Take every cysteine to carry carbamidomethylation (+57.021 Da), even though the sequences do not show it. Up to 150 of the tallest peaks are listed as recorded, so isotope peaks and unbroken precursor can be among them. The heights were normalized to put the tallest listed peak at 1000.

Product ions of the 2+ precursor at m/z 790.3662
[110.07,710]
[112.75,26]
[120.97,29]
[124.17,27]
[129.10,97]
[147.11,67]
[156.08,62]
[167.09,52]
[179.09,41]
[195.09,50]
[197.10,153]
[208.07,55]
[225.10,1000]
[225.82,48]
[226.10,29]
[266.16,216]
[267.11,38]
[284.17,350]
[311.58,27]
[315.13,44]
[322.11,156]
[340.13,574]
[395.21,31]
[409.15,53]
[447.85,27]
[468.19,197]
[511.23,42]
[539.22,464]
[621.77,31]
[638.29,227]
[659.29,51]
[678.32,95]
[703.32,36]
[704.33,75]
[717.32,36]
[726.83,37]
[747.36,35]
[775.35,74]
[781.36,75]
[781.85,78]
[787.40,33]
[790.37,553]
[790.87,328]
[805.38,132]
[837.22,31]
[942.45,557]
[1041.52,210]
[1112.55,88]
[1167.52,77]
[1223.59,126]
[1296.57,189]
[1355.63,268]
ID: SHDQAVHTYQEHK
P(correct): 0.99
Mods: none
Monoisotopic mass: 1578.7175 Da
Precursor error: +0.2 ppm
Explained intensity: 91%
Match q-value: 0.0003
Species: Mus musculus
Precursor neutral mass: 1578.718 Da
Order not shown by the fragments: S1-H2, Y9-Q10
Marked peaks:
225.10: b2
110.07: imm. H
340.13: b3
942.45: y7
790.37: prec++
539.22: b5
284.17: y2
790.87: prec++ isotope
1355.63: y11
638.29: b6
266.16: y2-H2O
1041.52: y8
468.19: b4
1296.57: b11
322.11: b3-H2O
197.10: a2
805.38: y6
1223.59: y10-NH3
129.10: y1-H2O
678.32: y11++
1112.55: y9
781.85: prec-NH3++
1167.52: b10
781.36: prec-H2O++
704.33: y5
775.35: b7
147.11: y1
315.13: DQA internal
511.23: b9-H2O++
267.11: EH internal
717.32: b12++
395.21: y3-H2O
226.10: b2 isotope

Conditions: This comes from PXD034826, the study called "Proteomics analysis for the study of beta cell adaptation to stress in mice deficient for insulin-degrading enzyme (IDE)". The sample was obtained from Mus musculus. Sample details: strain: NOD; material: pancreatic islets. Proteins were cut into peptides with trypsin. Spectrometer: timsTOF. Processing: isotope clusters collapsed and converted to charge 1; other peaks left as measured.